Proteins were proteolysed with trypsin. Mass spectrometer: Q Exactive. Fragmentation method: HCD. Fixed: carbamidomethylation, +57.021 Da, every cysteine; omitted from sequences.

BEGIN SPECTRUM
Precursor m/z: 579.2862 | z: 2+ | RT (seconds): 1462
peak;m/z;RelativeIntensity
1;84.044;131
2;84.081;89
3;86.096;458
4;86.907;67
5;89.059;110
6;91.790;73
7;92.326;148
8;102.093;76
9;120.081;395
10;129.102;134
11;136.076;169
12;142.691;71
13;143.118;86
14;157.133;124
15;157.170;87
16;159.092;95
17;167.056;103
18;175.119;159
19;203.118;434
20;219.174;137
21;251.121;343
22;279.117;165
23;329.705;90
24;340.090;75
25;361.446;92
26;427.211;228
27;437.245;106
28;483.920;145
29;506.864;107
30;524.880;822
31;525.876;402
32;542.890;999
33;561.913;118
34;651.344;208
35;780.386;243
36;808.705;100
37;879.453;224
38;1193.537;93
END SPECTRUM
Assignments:
m/z 175.119: y(1)+
m/z 651.344: y(5)+
m/z 780.386: y(6)+
m/z 879.453: y(7)+
m/z 279.117: b(2)+
m/z 251.121: a(2)+
m/z 84.044: imm. E-H2O
m/z 86.096: imm. L/I
m/z 120.081: imm. F
m/z 136.076: imm. Y
Call: FMVEYALER
ID confidence: 99%
Mods: none | Formula: C53H80N12O15S | Error: -0.7 ppm | Matched intensity: 32% | Bonds covered: 4 of 8 | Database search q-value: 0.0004 | Protein match: Serine carboxypeptidase-like 50 (SCPL50, Q9M9Q6) | Stretches of unproven order: F1-M2, Y5-E8